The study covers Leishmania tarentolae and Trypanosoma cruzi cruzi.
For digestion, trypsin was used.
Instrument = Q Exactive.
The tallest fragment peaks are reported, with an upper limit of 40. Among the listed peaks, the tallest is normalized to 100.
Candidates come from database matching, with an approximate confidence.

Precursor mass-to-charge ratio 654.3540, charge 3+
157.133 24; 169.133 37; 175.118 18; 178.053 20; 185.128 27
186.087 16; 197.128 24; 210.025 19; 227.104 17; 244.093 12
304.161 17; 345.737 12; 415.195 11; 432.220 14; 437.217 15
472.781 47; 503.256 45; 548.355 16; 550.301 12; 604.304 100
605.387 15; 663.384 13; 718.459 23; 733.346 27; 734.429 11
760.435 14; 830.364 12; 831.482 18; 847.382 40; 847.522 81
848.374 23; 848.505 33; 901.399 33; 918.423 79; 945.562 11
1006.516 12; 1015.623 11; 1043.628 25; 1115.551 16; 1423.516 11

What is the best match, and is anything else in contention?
{"IALLHGLEPVANETAQER": "99%"}

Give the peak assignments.
m/z 157.133: a2
m/z 169.133: int. PV-28
m/z 175.118: y1
m/z 185.128: b2
m/z 186.087: int. AN
m/z 197.128: int. PV
m/z 227.104: int. EP
m/z 244.093: int. NE
m/z 304.161: y2
m/z 415.195: y3-17
m/z 432.220: y3
m/z 472.781: b9^2
m/z 503.256: y4
m/z 548.355: b5
m/z 604.304: y5
m/z 718.459: b7
m/z 733.346: y6
m/z 830.364: y7-17
m/z 847.382: y7
m/z 901.399: y8-17
m/z 918.423: y8
m/z 1015.623: a10
m/z 1043.628: b10

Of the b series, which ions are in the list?
b2, b5, b7, b9 and b10.

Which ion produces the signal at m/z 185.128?
Ion b2 is the peak at m/z 185.128: the first 2 residues (IA), charge 1+.